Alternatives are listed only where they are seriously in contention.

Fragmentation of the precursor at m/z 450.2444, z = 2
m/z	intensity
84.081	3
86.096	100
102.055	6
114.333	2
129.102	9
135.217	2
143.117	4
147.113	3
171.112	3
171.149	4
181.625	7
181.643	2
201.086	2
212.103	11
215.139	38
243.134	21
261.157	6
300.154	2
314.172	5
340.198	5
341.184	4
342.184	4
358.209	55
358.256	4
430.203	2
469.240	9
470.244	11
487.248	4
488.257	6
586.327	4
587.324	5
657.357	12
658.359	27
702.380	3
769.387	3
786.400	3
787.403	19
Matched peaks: immonium L/I at 86.096 | y3 at 358.209 | a2 at 215.139 | b2 at 243.134 | y6 at 657.357 | int PN at 212.103 | y4-H2O at 469.240 | y1-H2O at 129.102 | immonium E at 102.055 | y2 at 261.157 | y3-H2O at 340.198 | b3 at 314.172 | int AV-CO at 143.117 | y4 at 487.248 | y3-NH3 at 341.184 | y1 at 147.113 | immonium K-NH3 at 84.081 | int AV at 171.112 | y7 at 786.400 | int EAV at 300.154 | int EA at 201.086
Candidate: IEAVEPNK
Estimated probability: 0.99
Mods: none
Formula: C39H66N10O14
Theoretical neutral mass: 898.4760 Da
Mass error: -1.9 ppm
Intensity explained: 74%
Cleavages seen: 7 of 7
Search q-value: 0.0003
Source protein: MLP-like protein 28 (MLP28, Q9SSK9)
Organism: Arabidopsis thaliana
Neutral mass: 898.474 Da
Residues whose order the peaks leave open: none

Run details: organism=Arabidopsis thaliana. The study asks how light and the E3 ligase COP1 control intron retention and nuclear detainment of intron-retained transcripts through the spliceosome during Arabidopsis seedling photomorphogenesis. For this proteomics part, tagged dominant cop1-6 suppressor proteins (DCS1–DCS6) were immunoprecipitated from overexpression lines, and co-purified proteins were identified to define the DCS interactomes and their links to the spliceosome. Sample conditions: genotype: DCS2 overexpression (YFP tag); treatment: immunoprecipitation bait DCS2 (YFP tag). For digestion, trypsin was used. The measurements used Orbitrap Fusion as the mass spectrometer and HCD for fragmentation.